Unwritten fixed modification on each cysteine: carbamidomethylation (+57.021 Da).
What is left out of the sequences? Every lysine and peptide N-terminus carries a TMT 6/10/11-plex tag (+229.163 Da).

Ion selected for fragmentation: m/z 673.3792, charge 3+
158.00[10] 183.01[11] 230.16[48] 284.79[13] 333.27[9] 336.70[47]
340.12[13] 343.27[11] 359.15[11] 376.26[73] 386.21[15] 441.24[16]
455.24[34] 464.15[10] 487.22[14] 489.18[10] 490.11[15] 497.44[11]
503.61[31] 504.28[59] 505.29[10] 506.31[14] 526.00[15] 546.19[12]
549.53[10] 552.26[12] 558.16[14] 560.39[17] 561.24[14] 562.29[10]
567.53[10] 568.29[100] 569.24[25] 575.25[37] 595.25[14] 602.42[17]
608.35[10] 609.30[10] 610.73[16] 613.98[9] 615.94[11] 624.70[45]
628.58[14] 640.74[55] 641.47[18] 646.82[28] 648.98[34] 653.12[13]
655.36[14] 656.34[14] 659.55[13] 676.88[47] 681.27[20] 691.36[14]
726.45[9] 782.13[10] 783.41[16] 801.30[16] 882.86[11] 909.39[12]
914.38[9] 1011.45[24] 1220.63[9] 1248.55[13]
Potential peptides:
  RLS(+79.97)PPFPLEPAQK (0.99)
PTMs: phosphorylation on S3 | Error: -0.5 ppm | Intensity explained: 56% | Source protein: Exophilin-5 (EXPH5, Q8NEV8) | Position in protein: 1751-1763
Annotation:
  376.26 y1
  504.28 y2
  575.25 y3
  336.70 y4++
  801.30 y5
  914.38 y6
  1011.45 y7
  506.31 y7++
  628.58 y9++
  676.88 y10++
  386.21 b1
  359.15 y1-NH3
  487.22 y2-NH3
  655.36 y4-NH3
  783.41 y5-H2O
  568.29 b3-H3PO4
  284.79 b3-H3PO4++
  333.27 b4-H3PO4++
  909.39 b6-H3PO4
  455.24 b6-H3PO4++
  560.39 b8-H3PO4++
  624.70 b9-H3PO4++
  640.74 precursor-H3PO4+++
  505.29 y2 M+1
  569.24 b3-H3PO4 M+1

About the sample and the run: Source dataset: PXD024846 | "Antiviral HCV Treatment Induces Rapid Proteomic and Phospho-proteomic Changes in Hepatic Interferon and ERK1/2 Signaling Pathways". Species sampled: Homo sapiens. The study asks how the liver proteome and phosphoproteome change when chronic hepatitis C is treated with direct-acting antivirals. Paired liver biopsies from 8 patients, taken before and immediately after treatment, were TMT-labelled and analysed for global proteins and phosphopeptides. Conditions of this sample: material: liver biopsy; clinical group: chronic hepatitis C virus infection; treatment: before and after direct-acting antiviral therapy mixed in TMT plex. Note that the instrument was Orbitrap Fusion. MS2 resolution: low (0.5 m/z tolerance).